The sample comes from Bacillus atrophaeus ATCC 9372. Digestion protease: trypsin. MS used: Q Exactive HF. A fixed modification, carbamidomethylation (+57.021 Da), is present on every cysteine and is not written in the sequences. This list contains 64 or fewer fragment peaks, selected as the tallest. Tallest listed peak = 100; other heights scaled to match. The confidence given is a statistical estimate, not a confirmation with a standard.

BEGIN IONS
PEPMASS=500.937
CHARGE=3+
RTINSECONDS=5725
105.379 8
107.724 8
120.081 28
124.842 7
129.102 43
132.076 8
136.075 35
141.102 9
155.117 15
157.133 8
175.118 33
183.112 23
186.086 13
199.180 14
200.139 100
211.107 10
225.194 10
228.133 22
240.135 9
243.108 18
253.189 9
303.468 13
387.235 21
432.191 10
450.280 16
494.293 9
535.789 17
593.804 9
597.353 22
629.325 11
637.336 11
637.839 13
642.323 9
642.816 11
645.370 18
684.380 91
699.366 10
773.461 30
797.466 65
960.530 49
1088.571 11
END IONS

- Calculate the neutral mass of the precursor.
  1499.789 Da, calculated as (m/z − 1.00728) × 3.

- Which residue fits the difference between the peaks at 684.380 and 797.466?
  gap=113.086; residue=leucine or isoleucine (L/I); residue mass=113.084

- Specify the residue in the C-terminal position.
  R, arginine.

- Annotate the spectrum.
  y1 = 175.12; y3 = 450.28; y4 = 597.35; y5 = 684.38; y6 = 797.47; y7 = 960.53; y10++ = 637.34; b2 = 228.13; y8-H2O++ = 535.79; b2-NH3 = 211.11; a2 = 200.14; int. AN = 186.09; int. NQ = 243.11; imm F = 120.08; imm Y = 136.08; y10++ 13C = 637.84

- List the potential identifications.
  1. NLANQYISFFKR: very strong

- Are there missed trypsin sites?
  Uncut after K11; total 1.

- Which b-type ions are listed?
  b2.

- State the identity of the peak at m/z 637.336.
  At m/z 637.336: y10++, corresponding to the last 10 residues (ANQYISFFKR), charge 2+.

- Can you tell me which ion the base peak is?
  The annotation at m/z 200.139 is a2, which stands for the first 2 residues (NL), charge 1+, minus CO.